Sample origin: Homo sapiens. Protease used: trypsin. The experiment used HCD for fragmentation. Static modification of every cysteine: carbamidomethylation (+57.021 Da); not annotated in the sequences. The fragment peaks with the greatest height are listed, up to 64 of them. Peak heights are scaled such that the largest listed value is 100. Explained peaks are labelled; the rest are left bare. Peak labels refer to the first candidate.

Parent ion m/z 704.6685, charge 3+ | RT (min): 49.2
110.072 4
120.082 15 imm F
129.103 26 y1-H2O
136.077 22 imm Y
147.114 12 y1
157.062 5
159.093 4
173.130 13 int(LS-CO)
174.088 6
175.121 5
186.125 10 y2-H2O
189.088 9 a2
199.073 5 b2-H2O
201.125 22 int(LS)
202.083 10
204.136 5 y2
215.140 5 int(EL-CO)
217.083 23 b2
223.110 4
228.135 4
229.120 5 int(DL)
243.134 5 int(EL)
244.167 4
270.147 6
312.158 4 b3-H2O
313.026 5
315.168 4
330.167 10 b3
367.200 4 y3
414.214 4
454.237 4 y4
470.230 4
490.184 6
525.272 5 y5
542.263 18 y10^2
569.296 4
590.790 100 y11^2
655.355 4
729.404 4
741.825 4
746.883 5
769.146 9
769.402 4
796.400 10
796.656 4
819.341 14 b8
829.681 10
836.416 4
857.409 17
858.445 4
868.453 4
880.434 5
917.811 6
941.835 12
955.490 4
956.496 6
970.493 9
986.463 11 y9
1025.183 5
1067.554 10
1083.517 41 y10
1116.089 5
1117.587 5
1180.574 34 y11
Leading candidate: SELSESADLPPEGFQASYGK
Chance of being right: 0.99
Close rivals: -
Calculated mass: 2110.9695 Da
Share of listed intensity explained: 65%
Bond coverage: 11 of 19